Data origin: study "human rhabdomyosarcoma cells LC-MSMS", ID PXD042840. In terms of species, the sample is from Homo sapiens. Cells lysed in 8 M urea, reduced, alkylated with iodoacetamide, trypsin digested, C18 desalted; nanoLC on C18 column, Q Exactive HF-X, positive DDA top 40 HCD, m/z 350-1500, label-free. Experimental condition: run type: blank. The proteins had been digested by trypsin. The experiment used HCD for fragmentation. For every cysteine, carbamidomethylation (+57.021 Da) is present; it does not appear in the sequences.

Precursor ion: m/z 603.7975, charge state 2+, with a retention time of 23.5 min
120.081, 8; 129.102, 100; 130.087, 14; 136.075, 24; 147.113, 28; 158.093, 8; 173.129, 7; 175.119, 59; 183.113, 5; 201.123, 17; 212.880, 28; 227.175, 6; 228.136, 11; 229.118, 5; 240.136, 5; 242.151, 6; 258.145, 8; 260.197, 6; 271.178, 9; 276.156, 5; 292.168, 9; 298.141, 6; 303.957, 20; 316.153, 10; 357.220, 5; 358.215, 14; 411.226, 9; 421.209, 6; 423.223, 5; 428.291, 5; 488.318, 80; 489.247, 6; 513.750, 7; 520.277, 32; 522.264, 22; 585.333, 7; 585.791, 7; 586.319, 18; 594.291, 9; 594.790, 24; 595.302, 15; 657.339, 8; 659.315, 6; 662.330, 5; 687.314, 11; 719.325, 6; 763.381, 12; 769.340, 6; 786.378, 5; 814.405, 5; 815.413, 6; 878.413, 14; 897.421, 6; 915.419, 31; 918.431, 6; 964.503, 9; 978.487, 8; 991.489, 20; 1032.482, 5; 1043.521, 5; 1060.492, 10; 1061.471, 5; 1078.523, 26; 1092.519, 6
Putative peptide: YKEEHPFEK (high, 99%)
Molecular formula: C56H79N13O17
Theoretical neutral mass: 1205.5717 Da
Intensity explained: 43%
Protein: Gamma-aminobutyric acid receptor-associated protein (GABARAP, O95166)
Residues: 5-13
Precursor neutral mass: 1205.580 Da
Stretches of unproven order: none
Peaks accounted for: 147.113 = y1, 276.156 = y2, 423.223 = y3, 520.277 = y4, 657.339 = y5, 786.378 = y6, 915.419 = y7, 1043.521 = y8, 522.264 = y8++, 292.168 = b2, 421.209 = b3, 687.314 = b5, 1060.492 = b8, 129.102 = y1-H2O, 130.087 = y1-NH3, 258.145 = y2-H2O, 769.340 = y6-NH3, 897.421 = y7-H2O, 513.750 = y8-NH3++, 659.315 = a5, 1032.482 = a8, 594.790 = p-H2O++, 120.081 = immonium F, 136.075 = immonium Y